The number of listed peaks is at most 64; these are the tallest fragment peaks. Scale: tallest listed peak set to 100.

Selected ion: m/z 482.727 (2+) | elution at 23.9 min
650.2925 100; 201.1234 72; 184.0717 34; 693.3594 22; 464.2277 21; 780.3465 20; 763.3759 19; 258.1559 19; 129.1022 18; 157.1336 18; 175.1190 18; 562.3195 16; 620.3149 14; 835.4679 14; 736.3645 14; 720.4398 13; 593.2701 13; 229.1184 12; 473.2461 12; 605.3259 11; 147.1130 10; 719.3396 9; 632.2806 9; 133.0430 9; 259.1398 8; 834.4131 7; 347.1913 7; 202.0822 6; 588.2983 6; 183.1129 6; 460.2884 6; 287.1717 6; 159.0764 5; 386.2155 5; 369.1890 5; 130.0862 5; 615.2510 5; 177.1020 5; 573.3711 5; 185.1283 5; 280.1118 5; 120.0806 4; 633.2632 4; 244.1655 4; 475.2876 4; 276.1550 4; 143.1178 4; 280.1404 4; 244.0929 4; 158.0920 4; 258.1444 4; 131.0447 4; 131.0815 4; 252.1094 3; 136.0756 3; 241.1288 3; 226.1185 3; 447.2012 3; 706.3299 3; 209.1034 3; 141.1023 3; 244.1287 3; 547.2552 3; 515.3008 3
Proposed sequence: (carb)-SAIGEGMTR
Est. probability: 99%
Elemental formula: C37H65N13O15S; Calculated monoisotopic mass: 963.4444 Da; Intensity explained: 40%; Bonds covered: 6 of 8; Observed mass: 963.439 Da; Residues whose order the peaks leave open: G6-T8
What each peak is:
131.04 → b1
158.09 → y1-NH3
175.12 → y1
184.07 → b2-H2O
202.08 → b2
244.09 → internal GEG
258.16 → y2-H2O
259.14 → y2-NH3
287.17 → a3
447.20 → y4-NH3
464.23 → y4
593.27 → y5
632.28 → y6-H2O
633.26 → y6-NH3
650.29 → y6
763.38 → y7
834.41 → y8

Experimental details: Source organism: Homo sapiens. Experimental condition: clinical group: histologically normal; time: adult; material: monocytes; extract: basic reversed-phase peptide fractionation; method: basic reversed-phase fractionation, LTQ Orbitrap Elite; fraction: 13. Protease: trypsin. Method used for fragmentation: HCD.